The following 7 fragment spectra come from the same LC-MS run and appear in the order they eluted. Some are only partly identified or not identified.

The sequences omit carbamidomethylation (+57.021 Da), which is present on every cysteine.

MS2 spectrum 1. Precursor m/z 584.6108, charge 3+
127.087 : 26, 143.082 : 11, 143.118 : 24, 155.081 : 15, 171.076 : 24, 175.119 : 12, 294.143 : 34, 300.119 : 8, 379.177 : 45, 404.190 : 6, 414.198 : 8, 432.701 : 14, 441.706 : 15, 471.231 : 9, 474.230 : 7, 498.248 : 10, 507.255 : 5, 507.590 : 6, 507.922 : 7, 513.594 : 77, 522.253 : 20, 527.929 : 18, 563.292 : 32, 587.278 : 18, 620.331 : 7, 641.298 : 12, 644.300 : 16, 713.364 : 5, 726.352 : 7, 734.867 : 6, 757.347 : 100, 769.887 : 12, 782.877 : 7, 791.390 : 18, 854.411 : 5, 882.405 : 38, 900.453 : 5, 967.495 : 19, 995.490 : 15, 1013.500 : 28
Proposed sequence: GARGEP(ox)GPSGLP(ox)GP(ox)P(ox)GER 0.40
Explained peaks: 127.087 is internal GP-CO, 143.082 is internal P(ox)G-CO, 155.081 is internal GP, 171.076 is internal P(ox)G, 175.119 is y1, 294.143 is y5++, 300.119 is internal GEP(ox), 379.177 is y7++, 404.190 is b9-H2O++, 432.701 is b10-H2O++, 441.706 is b10++, 471.231 is b5, 474.230 is y4, 498.248 is b11++, 587.278 is y5, 641.298 is b7, 644.300 is y6, 757.347 is y7, 854.411 is a10, 882.405 is b10, 967.495 is a11, 995.490 is b11

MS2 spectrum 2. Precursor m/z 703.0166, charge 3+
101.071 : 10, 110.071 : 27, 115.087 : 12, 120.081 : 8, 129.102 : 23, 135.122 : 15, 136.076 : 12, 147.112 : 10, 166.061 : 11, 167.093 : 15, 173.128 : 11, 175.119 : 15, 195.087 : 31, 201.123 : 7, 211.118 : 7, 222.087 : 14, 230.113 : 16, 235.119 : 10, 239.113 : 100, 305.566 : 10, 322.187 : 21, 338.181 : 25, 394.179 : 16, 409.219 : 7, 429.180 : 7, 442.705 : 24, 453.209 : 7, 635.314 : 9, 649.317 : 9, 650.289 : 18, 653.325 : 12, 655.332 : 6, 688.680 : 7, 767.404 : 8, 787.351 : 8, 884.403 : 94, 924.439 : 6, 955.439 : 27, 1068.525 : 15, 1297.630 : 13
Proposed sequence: THVDSLR(cit)TQLAPHSEQMR 0.90
Explained peaks: 101.071 is immonium Q, 110.071 is immonium H, 173.128 is internal SL-CO, 175.119 is y1, 201.123 is internal SL, 211.118 is a2, 230.113 is internal TQ, 235.119 is internal PH, 239.113 is b2, 338.181 is b3, 394.179 is y6++, 442.705 is y7++, 453.209 is b4, 635.314 is b6-H2O, 649.317 is y11++, 650.289 is y5, 653.325 is b6, 787.351 is y6, 884.403 is y7, 955.439 is y8, 1068.525 is y9, 1297.630 is y11

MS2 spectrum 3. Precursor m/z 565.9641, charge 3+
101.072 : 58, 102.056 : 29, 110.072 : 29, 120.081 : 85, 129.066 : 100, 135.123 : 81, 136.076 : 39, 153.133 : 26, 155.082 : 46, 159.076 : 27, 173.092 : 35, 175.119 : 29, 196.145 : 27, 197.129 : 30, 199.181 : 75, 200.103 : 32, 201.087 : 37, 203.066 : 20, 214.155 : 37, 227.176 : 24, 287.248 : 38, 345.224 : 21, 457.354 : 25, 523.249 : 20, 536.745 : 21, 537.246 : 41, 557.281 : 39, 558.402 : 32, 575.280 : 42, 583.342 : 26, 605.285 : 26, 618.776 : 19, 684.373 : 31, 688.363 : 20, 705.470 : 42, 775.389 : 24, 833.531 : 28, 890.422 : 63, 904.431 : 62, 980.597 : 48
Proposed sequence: AGAESDGQFQFTGIK(+6)K(+6) 0.99
Explained peaks: 101.072 is a2, 102.056 is immonium E, 120.081 is immonium F, 129.066 is b2, 135.123 is y1-H2O, 153.133 is y1, 200.103 is b3, 287.248 is y2, 457.354 is y4, 558.402 is y5, 583.342 is y10++, 684.373 is y12++, 705.470 is y6, 833.531 is y7, 980.597 is y8

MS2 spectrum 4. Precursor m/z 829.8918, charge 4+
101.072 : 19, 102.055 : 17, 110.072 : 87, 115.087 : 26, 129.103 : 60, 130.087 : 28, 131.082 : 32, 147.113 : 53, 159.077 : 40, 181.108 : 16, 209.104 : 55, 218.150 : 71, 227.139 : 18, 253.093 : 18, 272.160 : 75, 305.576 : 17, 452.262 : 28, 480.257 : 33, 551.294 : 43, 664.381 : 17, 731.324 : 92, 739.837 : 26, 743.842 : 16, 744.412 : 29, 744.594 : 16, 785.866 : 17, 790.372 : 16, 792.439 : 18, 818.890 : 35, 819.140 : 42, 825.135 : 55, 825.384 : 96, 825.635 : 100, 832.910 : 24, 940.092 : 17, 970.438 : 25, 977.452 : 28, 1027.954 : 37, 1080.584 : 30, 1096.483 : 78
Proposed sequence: SALAHALQSSRHDCDLLREQYEEEQEAK with an M+3 precursor 0.90
Explained peaks: 101.072 is immonium Q, 102.055 is immonium E, 110.072 is immonium H, 129.103 is y1-H2O, 130.087 is y1-NH3, 131.082 is a2, 147.113 is y1, 159.077 is b2, 181.108 is internal AH-CO, 209.104 is internal AH, 218.150 is y2, 253.093 is internal HD, 272.160 is b3, 452.262 is a5, 480.257 is b5, 551.294 is b6, 664.381 is b7, 731.324 is y17+++, 792.439 is b8, 825.384 is b15++, 832.910 is y13++, 970.438 is y15++, 1027.954 is y16++, 1096.483 is y17++

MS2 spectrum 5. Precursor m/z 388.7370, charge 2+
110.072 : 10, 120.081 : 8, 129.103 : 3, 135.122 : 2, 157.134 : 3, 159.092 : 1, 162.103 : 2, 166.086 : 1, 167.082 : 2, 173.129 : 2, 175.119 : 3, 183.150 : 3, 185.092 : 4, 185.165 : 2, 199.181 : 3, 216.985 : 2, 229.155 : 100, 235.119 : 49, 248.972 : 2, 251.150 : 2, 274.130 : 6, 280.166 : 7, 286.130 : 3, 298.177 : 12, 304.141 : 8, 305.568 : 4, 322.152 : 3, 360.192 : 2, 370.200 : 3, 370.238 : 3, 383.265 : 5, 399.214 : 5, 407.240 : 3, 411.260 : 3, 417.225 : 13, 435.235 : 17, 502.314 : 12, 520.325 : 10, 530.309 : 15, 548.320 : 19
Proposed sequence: HPSLIPL 0.85
Explained peaks: 110.072 is immonium H, 167.082 is internal PS-H2O, 185.092 is internal PS, 229.155 is y2, 235.119 is b2, 280.166 is internal PSL-H2O, 298.177 is internal PSL, 304.141 is b3-H2O, 322.152 is b3, 407.240 is a4, 411.260 is internal PSLI, 417.225 is b4-H2O, 435.235 is b4, 520.325 is a5, 530.309 is b5-H2O, 548.320 is b5

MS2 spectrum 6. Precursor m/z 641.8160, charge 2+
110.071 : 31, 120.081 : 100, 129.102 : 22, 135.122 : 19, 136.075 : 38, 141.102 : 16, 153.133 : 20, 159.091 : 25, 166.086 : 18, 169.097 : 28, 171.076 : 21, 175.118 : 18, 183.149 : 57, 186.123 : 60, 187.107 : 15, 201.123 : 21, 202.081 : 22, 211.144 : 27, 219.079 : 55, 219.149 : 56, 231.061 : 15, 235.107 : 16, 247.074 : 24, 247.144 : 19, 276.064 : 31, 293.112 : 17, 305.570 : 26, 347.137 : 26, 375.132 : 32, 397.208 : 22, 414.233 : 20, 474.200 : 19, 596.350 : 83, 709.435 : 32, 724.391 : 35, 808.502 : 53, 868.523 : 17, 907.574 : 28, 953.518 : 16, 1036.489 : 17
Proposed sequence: no reliable match

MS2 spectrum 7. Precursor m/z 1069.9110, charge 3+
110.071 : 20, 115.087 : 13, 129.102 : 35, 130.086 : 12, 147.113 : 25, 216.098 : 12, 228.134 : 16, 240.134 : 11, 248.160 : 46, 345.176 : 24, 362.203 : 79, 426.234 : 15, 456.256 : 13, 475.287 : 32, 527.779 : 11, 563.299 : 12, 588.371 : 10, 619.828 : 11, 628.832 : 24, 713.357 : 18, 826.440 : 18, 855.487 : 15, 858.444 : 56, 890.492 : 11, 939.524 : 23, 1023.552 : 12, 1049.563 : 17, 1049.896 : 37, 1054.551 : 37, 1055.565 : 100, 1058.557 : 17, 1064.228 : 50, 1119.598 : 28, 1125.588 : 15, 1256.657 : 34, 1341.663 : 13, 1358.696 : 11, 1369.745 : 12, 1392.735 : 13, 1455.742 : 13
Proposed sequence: RVAEQELLDASERVQLLHTQNTSLINTK with an M+1 precursor 0.60; or RVAEQELLDASER(cit)VQLLHTQNTSLINTK 0.30
The extra dalton could be deamidation or an isotope peak.
Explained peaks under the best match: 110.071 is immonium H, 129.102 is y1-H2O, 130.086 is y1-NH3, 147.113 is y1, 216.098 is internal NT, 228.134 is internal VQ, 248.160 is y2, 345.176 is y3-NH3, 362.203 is y3, 456.256 is b4, 475.287 is y4, 527.779 is b9++, 563.299 is b10++, 588.371 is y5, 619.828 is y11-H2O++, 628.832 is y11++, 713.357 is b6, 826.440 is b7, 855.487 is y15++, 890.492 is y8, 939.524 is b8, 1054.551 is b9, 1119.598 is y10, 1125.588 is b10, 1256.657 is y11, 1341.663 is b12, 1369.745 is y12

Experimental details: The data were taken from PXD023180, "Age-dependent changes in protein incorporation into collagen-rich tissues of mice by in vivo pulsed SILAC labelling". The material is from Mus musculus. The digesting enzyme was trypsin. Fragmentation technique: HCD.